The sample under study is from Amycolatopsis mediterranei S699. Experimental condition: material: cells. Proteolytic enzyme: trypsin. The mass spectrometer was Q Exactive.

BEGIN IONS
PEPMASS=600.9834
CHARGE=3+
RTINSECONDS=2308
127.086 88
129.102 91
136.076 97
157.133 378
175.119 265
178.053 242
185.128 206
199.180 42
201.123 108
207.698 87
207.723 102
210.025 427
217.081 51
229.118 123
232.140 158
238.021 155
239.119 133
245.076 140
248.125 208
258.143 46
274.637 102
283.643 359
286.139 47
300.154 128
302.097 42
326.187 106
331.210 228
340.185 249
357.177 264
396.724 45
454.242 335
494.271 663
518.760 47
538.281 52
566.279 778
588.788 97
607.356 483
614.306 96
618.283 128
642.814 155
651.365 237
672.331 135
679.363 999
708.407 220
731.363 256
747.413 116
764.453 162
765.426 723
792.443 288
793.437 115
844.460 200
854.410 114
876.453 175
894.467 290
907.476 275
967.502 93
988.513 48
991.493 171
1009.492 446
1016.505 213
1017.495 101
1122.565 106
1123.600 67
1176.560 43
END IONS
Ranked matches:
1. RHNSALLDEGTLYVGR - near certain
PTMs: none | Theoretical neutral mass: 1799.9278 Da | Precursor mass error: +0.3 ppm | Share of listed intensity explained: 73% | Backbone bonds with an ion: 12 of 15 | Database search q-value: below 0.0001 | Source protein: Phosphatase (RAM_47580, A0A9R0UFK4) | Location: 404-419 | Protein's organism: Amycolatopsis mediterranei | Precursor neutral mass: 1799.928 Da
Fragment assignments: 175.119 -> y1+ | 232.140 -> y2+ | 331.210 -> y3+ | 494.271 -> y4+ | 607.356 -> y5+ | 708.407 -> y6+ | 765.426 -> y7+ | 894.467 -> y8+ | 1009.492 -> y9+ | 1122.565 -> y10+ | 248.125 -> b4++ | 566.279 -> b5+ | 283.643 -> b5++ | 679.363 -> b6+ | 340.185 -> b6++ | 792.443 -> b7+ | 396.724 -> b7++ | 907.476 -> b8+ | 454.242 -> b8++ | 518.760 -> b9++ | 747.413 -> y7-H2O+ | 876.453 -> y8-H2O+ | 991.493 -> y9-H2O+ | 239.119 -> b4-H2O++ | 274.637 -> b5-H2O++ | 1176.560 -> b11-H2O+ | 588.788 -> b11-H2O++ | 538.281 -> a5+ | 651.365 -> a6+ | 764.453 -> a7+ | 157.133 -> AL-CO internal | 185.128 -> AL internal | 201.123 -> LD-CO internal | 217.081 -> DE-CO internal | 229.118 -> LD internal | 245.076 -> DE internal | 302.097 -> DEG internal | 136.076 -> Y immonium